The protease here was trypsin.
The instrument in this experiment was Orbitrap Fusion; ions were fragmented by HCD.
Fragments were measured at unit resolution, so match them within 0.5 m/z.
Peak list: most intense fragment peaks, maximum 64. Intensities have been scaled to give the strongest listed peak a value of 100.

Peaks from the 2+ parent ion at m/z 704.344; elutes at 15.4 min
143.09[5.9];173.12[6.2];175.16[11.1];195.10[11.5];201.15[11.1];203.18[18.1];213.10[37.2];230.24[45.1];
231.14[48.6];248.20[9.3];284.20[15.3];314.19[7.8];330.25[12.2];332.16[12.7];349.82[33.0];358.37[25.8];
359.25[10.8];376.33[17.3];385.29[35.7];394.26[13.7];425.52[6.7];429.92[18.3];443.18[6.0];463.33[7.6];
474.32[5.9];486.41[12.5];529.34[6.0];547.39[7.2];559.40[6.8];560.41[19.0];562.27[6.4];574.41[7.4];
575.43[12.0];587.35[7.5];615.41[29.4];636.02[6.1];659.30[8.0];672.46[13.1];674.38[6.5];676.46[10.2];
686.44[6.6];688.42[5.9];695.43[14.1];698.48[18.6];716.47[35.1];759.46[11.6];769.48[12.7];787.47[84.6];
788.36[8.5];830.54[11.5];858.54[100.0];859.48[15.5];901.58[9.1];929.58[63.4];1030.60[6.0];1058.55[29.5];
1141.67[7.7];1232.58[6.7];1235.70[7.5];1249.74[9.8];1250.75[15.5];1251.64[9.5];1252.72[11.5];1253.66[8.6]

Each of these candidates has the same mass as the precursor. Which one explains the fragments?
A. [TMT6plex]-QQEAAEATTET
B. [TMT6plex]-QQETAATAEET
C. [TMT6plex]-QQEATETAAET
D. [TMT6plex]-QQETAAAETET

Answer D: [TMT6plex]-QQETAAAETET.

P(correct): 99%
Fragment matches: 330.25 a1 | 332.16 y3-H2O | 358.37 b1 | 486.41 b2 | 587.35 a3 | 615.41 b3 | 674.38 y7-H2O | 688.42 a4 | 695.43 p-H2O^2 | 698.48 b4-H2O | 716.47 b4 | 759.46 a5 | 769.48 b5-H2O | 787.47 b5 | 788.36 b5 M+1 | 830.54 a6 | 858.54 b6 | 859.48 b6 M+1 | 901.58 a7 | 929.58 b7 | 1030.60 a8 | 1058.55 b8 | 1141.67 b9-H2O